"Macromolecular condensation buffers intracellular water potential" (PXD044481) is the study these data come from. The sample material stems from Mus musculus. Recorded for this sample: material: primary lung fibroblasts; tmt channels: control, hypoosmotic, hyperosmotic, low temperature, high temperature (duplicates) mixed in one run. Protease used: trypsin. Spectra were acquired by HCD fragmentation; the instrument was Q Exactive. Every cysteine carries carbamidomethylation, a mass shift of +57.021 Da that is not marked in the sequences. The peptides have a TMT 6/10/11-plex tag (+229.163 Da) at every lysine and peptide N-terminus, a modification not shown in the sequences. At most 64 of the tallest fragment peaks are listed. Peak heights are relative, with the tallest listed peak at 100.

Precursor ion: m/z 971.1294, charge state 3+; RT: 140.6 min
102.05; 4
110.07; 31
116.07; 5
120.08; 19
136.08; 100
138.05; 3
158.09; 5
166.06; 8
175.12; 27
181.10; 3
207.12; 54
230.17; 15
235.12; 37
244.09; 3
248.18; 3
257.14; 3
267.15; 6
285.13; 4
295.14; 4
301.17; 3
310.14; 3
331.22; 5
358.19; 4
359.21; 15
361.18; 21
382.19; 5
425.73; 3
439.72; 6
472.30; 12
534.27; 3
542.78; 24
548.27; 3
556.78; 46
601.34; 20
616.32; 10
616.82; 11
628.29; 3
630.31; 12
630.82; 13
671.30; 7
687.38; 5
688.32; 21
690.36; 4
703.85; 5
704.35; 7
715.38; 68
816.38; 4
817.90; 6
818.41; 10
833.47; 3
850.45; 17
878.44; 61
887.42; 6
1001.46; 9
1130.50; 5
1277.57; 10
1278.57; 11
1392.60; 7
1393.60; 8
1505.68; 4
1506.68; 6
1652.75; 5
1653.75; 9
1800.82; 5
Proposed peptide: EIENYPHFFLDFENAQPTEGER 0.99
Theoretical neutral mass: 2910.3663 Da | Share of listed intensity explained: 88% | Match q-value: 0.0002 | Species: Mus musculus
Ions assigned: 136.08 immonium Y, 715.38 b4, 878.44 b5, 207.12 int PH-CO, 556.78 b7²⁺, 235.12 int PH, 110.07 immonium H, 175.12 y1, 361.18 y3, 688.32 y6, 601.34 b3, 120.08 immonium F, 850.45 a5, 359.21 b1, 230.17 whole tag, 630.82 b8²⁺ 13C, 630.31 b8²⁺, 472.30 b2, 1278.57 y11 13C, 818.41 b11²⁺ 13C, 1277.57 y11, 1653.75 y14 13C, 1001.46 y9, 1393.60 y12 13C, 704.35 b9²⁺ 13C, 671.30 y6-NH3, 1392.60 y12, 1506.68 y13 13C, 267.15 int FF-CO, 887.42 y8, 817.90 b11²⁺, 158.09 y1-NH3, 703.85 b9²⁺, 1652.75 y14, 382.19 int PHF, 331.22 a1, 687.38 a4, 1130.50 y10, 1505.68 y13, 295.14 int FF, 102.05 immonium E, 285.13 int HF, 816.38 y7, 257.14 int HF-CO, 181.10 y3²⁺, 548.27 b7-NH3²⁺, 244.09 int EN